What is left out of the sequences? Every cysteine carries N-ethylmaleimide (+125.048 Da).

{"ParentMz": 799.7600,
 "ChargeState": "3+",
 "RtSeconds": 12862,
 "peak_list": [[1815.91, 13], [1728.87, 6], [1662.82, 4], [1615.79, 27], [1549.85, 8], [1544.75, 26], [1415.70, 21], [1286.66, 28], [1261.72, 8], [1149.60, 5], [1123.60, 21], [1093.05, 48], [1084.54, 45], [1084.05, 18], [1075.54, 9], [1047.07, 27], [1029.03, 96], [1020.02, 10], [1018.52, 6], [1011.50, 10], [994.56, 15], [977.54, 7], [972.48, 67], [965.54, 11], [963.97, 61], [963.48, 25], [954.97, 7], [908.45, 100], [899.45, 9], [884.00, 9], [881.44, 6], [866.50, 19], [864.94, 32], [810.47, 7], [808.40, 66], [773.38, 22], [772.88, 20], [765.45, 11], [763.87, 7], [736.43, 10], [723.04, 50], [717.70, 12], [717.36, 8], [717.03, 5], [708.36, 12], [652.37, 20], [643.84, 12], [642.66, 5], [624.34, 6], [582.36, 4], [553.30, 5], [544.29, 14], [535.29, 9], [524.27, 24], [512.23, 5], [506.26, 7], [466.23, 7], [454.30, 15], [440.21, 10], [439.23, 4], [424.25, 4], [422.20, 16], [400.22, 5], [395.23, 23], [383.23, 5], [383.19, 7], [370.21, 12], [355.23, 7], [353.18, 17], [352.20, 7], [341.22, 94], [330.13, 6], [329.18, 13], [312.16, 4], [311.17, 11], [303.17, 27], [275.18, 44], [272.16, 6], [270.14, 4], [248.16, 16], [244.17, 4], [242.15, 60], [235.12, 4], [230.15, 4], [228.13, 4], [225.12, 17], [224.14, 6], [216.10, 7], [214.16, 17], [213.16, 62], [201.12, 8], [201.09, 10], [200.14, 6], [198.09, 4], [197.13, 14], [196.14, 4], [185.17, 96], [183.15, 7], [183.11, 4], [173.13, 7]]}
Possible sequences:
1) VLQLQSLAEEYEQTLKEFTK, probability 0.99
Modified residues: none
Chemical formula: C108H173N25O36
Calculated monoisotopic mass: 2396.2475 Da
Precursor mass error: +4.4 ppm
Cleavages seen: 18 of 19
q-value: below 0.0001
Organism: Drosophila melanogaster
Measured neutral mass: 2396.258 Da
Residues whose order the peaks leave open: T19-K20
Peak annotations: 173.13 -> int SL-CO | 183.11 -> int SL-H2O | 185.17 -> a2 | 198.09 -> int QS-H2O | 201.09 -> int AE | 201.12 -> int SL | 213.16 -> b2 | 214.16 -> int LQ-CO | 216.10 -> int QS | 230.15 -> y2-H2O | 242.15 -> int LQ | 248.16 -> y2 | 272.16 -> int SLA | 311.17 -> int LQS-H2O | 329.18 -> int LQS | 330.13 -> int AEE | 341.22 -> b3 | 355.23 -> int LQL | 370.21 -> int QLQ | 383.23 -> y6++ | 395.23 -> y3 | 400.22 -> int QSLA | 454.30 -> b4 | 506.26 -> y4-H2O | 524.27 -> y4 | 553.30 -> y9-H2O++ | 582.36 -> b5 | 643.84 -> y10++ | 652.37 -> y5 | 708.36 -> y11++ | 763.87 -> y12-H2O++ | 765.45 -> y6 | 772.88 -> y12++ | 773.38 -> y12++ isotope | 808.40 -> y13++ | 864.94 -> y14++ | 866.50 -> y7 | 899.45 -> y15-H2O++ | 908.45 -> y15++ | 963.48 -> y16-H2O++ | 963.97 -> y16-NH3++ | 972.48 -> y16++ | 977.54 -> y8-NH3 | 994.56 -> y8 | 1020.02 -> y17-H2O++ | 1029.03 -> y17++ | 1084.05 -> y18-H2O++ | 1084.54 -> y18-NH3++ | 1093.05 -> y18++ | 1123.60 -> y9 | 1149.60 -> y19++ | 1286.66 -> y10 | 1415.70 -> y11 | 1544.75 -> y12 | 1615.79 -> y13 | 1728.87 -> y14 | 1815.91 -> y15

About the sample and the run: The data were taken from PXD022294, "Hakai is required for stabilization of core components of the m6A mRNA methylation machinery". Organism: Drosophila melanogaster. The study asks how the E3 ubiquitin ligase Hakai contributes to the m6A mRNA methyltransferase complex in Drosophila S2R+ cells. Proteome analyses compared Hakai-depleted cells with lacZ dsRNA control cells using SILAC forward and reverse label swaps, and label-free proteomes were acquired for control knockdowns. Sample conditions: strain: S2R+; material: cells; genotype: control knockdown (lacZ dsRNA). Protease for the digest: trypsin. Peptides were fragmented with HCD and the spectra were recorded on Q Exactive Plus.